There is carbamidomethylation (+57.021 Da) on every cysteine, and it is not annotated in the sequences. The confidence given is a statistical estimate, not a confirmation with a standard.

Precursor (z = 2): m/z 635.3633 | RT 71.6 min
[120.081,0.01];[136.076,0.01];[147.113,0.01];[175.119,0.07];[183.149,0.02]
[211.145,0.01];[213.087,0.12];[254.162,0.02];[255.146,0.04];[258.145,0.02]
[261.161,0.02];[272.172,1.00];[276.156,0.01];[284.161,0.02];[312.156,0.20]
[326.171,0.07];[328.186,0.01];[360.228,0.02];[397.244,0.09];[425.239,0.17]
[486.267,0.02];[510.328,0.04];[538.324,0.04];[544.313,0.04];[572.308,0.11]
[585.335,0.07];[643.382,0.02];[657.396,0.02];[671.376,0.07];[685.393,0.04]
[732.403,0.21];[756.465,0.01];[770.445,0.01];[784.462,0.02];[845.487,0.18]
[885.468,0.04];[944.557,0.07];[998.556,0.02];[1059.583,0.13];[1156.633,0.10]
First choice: IPDVLFVVDPR
How sure: 99%
Modified residues: none
Monoisotopic mass: 1268.7129 Da
Backbone bonds with an ion: 9 of 10
Observed mass: 1268.712 Da
Assignments:
- 120.08: imm(F)
- 175.12: y1
- 183.15: a2
- 211.15: b2
- 213.09: internal PD
- 254.16: y2-H2O
- 255.15: y2-NH3
- 261.16: internal LF
- 272.17: y2
- 312.16: internal PDV
- 326.17: b3
- 328.19: internal DVL
- 360.23: internal VLF
- 397.24: a4
- 425.24: b4
- 486.27: y4
- 510.33: a5
- 538.32: b5
- 572.31: internal PDVLF
- 585.34: y5
- 657.40: a6
- 671.38: internal PDVLFV
- 685.39: b6
- 732.40: y6
- 756.47: a7
- 784.46: b7
- 845.49: y7
- 944.56: y8
- 998.56: b9
- 1059.58: y9
- 1156.63: y10

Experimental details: Protein digestion was performed with trypsin. Note that the instrument was Orbitrap Exploris 480.